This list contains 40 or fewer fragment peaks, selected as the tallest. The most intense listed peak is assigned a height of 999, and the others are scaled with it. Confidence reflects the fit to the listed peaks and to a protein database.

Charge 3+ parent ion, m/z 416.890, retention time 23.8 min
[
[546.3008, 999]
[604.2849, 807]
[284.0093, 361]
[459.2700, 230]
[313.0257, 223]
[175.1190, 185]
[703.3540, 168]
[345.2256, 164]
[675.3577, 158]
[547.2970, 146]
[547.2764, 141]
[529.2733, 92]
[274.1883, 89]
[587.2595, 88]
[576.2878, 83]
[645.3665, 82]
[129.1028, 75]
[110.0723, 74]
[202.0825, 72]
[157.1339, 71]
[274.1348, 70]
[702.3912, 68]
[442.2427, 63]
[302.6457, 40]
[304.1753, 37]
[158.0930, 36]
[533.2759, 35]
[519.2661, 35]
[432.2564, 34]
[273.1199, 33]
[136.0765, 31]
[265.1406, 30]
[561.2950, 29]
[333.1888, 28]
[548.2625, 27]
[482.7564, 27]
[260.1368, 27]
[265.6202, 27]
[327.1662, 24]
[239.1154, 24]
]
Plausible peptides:
* RFNEGVSNAVR, probability 0.90
Modifications: none | Chemical formula: C52H85N19O17 | Monoisotopic mass: 1247.6371 Da | Intensity explained: 72% | Bonds covered: 8 of 10 | Source protein: Chromosome transmission fidelity protein 18 homolog (CHTF18, Q8WVB6) | Position in protein: 956-966 | Organism: Homo sapiens | Observed mass: 1247.648 Da | Stretches of unproven order: R1-F2, N3-E4
Marked peaks: {"158.09": "y1-NH3", "175.12": "y1", "202.08": "internal-SN", "265.14": "y5-NH3 2+", "265.62": "b4-NH3 2+", "273.12": "internal-SNA", "274.13": "b4 2+", "274.19": "y2", "302.65": "b5 2+", "304.18": "b2", "345.23": "y3", "442.24": "y4-NH3", "459.27": "y4", "529.27": "y5-NH3", "546.30": "y5", "576.29": "a5", "587.26": "b5-NH3", "604.28": "b5", "645.37": "y6", "675.36": "a6", "702.39": "y7", "703.35": "b6"}

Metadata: Origin (species): Homo sapiens. Ion dissociation was performed by HCD.